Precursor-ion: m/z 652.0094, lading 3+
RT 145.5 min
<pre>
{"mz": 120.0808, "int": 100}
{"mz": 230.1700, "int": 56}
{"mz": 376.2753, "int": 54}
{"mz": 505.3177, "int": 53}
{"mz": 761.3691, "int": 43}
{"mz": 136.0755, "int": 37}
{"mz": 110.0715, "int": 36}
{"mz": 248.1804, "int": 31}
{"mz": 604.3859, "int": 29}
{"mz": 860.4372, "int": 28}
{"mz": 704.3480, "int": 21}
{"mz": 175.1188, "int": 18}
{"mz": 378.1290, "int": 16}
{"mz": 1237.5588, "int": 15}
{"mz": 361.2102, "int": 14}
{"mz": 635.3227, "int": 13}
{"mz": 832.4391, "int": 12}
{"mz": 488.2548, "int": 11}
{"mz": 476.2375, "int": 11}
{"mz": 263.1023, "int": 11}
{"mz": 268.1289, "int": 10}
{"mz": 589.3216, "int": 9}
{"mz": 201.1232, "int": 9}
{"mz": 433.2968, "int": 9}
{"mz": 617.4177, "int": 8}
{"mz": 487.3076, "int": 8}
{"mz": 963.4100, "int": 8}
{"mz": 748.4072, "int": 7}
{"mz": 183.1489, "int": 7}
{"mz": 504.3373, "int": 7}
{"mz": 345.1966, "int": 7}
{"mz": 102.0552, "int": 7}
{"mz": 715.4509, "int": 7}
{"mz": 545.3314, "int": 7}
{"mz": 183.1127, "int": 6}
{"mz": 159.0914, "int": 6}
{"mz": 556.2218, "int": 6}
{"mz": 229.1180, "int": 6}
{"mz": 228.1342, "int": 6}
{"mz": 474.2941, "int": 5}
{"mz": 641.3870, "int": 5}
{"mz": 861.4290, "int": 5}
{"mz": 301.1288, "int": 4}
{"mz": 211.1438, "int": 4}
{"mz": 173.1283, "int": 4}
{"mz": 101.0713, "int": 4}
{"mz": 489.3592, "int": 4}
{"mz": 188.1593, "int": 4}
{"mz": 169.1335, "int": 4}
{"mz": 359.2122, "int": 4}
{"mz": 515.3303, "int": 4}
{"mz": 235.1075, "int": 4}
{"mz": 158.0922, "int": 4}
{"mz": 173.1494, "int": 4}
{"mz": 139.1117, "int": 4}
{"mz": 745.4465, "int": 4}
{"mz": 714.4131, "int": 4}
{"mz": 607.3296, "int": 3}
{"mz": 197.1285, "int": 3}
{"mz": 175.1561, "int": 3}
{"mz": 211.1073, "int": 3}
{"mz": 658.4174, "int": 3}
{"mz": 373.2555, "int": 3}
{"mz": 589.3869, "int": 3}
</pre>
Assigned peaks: 102.0552 = imm. E, 120.0808 = imm. F, 201.1232 = int. LD-CO, 229.1180 = int. LD, 230.1700 = intact tag, 235.1075 = int. FD-CO, 263.1023 = int. FD, 345.1966 = b(1), 376.2753 = y(1), 378.1290 = int. FDD, 476.2375 = b(2), 487.3076 = y(2)-H2O, 505.3177 = y(2), 589.3216 = b(3), 604.3859 = y(3), 704.3480 = b(4), 761.3691 = b(5), 832.4391 = a(6), 860.4372 = b(6), 1237.5588 = b(9)
Hits:
#1 (+229.16)-DMLDGVFDDLVEK(+229.16) (prob. 0.99)
Modified residues: a TMT 6/10/11-plex tag on the N-terminus and a TMT 6/10/11-plex tag on K13; Calculated monoisotopic mass: 1953.0171 Da; Precursor mass error: -5.5 ppm; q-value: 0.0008; Precursor neutral mass: 1953.006 Da; Stretches of unproven order: F7-D9

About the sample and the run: Sample from Mus musculus. Lysis in urea, Lys-C/trypsin digestion, TMT10plex labelling, pooled, basic pH reverse-phase fractionation into 18 fractions, nanoLC-MS/MS on Q Exactive Plus, data-dependent acquisition. Proteolysis was carried out with trypsin. Fragmentation was done with HCD.